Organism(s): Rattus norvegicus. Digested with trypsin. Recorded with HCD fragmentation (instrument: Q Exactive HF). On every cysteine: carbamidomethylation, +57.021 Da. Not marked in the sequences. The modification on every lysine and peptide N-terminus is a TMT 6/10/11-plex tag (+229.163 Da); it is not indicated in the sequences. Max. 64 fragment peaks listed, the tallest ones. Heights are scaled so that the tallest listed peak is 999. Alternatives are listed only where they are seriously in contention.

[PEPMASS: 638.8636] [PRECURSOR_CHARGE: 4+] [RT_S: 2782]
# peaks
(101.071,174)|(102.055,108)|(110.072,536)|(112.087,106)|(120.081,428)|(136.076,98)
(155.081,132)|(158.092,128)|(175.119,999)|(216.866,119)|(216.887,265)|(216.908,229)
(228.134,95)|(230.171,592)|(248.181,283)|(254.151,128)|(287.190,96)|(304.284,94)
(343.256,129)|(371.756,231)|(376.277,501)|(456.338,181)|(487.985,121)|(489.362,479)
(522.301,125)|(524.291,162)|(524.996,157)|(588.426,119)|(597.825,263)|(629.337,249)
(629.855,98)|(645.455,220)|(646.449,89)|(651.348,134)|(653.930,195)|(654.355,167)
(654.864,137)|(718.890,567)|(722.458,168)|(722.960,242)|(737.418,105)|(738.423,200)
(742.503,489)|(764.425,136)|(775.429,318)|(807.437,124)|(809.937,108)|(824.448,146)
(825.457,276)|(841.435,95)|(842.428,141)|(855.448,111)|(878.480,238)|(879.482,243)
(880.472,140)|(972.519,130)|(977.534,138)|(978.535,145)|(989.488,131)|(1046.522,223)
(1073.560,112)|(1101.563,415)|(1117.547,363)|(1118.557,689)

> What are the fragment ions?
376.277: y1
489.362: y2
588.426: y3
645.455: y4
742.503: y5
371.756: y5 2+
524.291: b5 2+
597.825: b6 2+
718.890: b8 2+
775.429: b9 2+
855.448: b10 2+
254.151: internal PGV
102.055: imm. E
120.081: imm. F
230.171: cleaved tag

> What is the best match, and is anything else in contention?
  TEKDDFIELCTPGVIK, very strong

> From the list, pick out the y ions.
y1, y2, y3, y4 and y5.

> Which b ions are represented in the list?
b5, b6, b8, b9 and b10.